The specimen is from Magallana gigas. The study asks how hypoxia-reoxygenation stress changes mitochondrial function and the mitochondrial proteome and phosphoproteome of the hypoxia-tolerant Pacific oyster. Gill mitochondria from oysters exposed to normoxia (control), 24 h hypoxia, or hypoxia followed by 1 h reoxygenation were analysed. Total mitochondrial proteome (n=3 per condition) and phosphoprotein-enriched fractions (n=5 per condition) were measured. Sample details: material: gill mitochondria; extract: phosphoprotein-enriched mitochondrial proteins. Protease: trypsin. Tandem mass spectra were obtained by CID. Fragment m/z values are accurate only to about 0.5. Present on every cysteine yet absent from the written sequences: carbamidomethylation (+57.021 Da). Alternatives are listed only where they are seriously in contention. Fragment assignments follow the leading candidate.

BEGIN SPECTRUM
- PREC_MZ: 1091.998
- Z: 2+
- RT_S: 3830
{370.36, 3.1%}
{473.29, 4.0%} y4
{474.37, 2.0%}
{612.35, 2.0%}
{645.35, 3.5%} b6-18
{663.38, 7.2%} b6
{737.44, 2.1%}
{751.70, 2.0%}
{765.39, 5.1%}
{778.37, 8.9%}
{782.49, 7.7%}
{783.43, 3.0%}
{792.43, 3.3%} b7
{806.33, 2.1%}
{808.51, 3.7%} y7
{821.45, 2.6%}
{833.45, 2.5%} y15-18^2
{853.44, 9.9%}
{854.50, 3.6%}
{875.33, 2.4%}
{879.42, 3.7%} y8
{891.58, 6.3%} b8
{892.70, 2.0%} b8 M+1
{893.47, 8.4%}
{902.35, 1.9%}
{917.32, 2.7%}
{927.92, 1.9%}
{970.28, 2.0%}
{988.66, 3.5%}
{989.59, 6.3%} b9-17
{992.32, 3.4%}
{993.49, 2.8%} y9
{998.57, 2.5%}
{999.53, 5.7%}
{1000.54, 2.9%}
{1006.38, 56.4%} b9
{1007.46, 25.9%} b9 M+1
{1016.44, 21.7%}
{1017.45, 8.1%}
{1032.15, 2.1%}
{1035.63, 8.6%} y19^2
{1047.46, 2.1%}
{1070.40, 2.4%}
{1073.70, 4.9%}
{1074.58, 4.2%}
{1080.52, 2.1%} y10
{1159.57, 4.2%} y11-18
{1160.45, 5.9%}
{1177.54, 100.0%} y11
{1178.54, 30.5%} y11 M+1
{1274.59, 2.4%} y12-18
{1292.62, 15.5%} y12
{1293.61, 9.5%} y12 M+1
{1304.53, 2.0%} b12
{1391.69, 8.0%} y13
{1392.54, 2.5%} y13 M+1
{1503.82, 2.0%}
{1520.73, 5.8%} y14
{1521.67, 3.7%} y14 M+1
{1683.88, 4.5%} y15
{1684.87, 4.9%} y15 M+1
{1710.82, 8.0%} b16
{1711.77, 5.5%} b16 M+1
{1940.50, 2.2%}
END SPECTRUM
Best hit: [+42.0106]-ASGNKYEVDPSNAGYDQTPK
Assignment confidence: very high, 99%
Modifications: acetylation on the N-terminus
Theoretical neutral mass: 2181.9815 Da
Intensity explained: 70%
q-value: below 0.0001
Neutral mass: 2181.981 Da